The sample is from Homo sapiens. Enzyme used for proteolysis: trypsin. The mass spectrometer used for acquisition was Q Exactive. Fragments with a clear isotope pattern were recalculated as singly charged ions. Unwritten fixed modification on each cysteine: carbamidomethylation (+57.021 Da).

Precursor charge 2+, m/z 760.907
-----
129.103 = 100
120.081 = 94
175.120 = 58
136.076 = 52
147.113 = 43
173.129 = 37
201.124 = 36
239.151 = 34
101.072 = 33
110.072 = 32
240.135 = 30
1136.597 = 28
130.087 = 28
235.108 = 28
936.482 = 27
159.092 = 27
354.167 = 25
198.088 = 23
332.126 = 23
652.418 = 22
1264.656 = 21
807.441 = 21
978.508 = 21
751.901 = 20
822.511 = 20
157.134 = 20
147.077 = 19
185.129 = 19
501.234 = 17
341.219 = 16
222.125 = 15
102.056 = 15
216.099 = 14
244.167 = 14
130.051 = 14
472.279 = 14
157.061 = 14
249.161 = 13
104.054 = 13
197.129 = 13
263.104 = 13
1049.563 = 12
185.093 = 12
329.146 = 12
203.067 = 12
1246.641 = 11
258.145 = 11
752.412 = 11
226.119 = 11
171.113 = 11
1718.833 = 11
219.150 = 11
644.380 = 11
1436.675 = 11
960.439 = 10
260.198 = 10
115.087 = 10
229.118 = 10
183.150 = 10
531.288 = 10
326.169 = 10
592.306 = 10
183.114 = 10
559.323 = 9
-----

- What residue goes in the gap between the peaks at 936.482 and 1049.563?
  Difference 113.081, in line with leucine or isoleucine (L/I) (residue mass 113.084).

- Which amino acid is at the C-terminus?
  Arginine, written R.

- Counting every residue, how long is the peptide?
  Residues: 12.

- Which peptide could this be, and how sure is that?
  QKQSLEYLEQVR 0.99

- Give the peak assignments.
  101.07 [a1] | 102.06 [immonium E] | 136.08 [immonium Y] | 175.12 [y1] | 239.15 [b2-H2O] | 240.14 [b2-NH3] | 531.29 [y4] | 644.38 [y5] | 751.90 [parent-H2O(2+)] | 807.44 [y6] | 936.48 [y7] | 1049.56 [y8] | 1136.60 [y9] | 1246.64 [y10-H2O] | 1264.66 [y10]

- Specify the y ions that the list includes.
  y1, y4, y5, y6, y7, y8, y9 and y10.

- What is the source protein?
  GTP-binding protein 4 (GTPBP4, Q9BZE4), residues 144 to 155.

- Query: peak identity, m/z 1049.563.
  The peak at m/z 1049.563 comes from y8, that is, the last 8 residues (LEYLEQVR), charge 1+.